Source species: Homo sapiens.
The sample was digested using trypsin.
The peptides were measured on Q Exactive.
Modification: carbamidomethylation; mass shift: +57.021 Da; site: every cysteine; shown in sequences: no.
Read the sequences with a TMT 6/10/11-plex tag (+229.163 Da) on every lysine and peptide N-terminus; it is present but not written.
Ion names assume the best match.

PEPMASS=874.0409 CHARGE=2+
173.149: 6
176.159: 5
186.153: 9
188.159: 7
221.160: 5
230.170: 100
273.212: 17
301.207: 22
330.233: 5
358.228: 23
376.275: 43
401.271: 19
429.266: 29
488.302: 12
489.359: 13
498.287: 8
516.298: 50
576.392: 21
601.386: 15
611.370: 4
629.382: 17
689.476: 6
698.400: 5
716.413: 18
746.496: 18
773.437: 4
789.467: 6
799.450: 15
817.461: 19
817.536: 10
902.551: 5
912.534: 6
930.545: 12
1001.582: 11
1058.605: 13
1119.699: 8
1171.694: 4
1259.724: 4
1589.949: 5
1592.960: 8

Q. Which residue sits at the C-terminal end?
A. K (lysine).

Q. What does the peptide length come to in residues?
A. It contains 14 residues.

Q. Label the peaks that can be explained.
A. [(376.28, "y1 +K"), (489.36, "y2 +L"), (576.39, "y3 +S"), (689.48, "y4 +L"), (746.50, "y5 +G"), (817.54, "y6 +A"), (301.21, "b1 +A"), (358.23, "b2 +G"), (429.27, "b3 +A"), (516.30, "b4 +S"), (629.38, "b5 +I"), (716.41, "b6 +S"), (817.46, "b7 +T"), (930.55, "b8 +L"), (1001.58, "b9 +A"), (1058.61, "b10 +G"), (1171.69, "b11 +L"), (498.29, "b4-H2O"), (611.37, "b5-H2O"), (698.40, "b6-H2O"), (799.45, "b7-H2O"), (912.53, "b8-H2O"), (273.21, "a1"), (330.23, "a2"), (401.27, "a3"), (488.30, "a4"), (601.39, "a5"), (789.47, "a7"), (902.55, "a8"), (230.17, "cleaved tag")]

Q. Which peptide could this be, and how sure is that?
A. AGASISTLAGLSLK
Confidence in the match: very strong, 99%

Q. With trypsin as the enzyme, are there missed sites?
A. The peptide contains none.

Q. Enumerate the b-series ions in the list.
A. b1, b2, b3, b4, b5, b6, b7, b8, b9, b10 and b11.

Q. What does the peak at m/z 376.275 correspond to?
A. m/z: 376.275 | Ion: y1 | Description: the last residue (K), charge 1+

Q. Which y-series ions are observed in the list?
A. y1, y2, y3, y4, y5 and y6.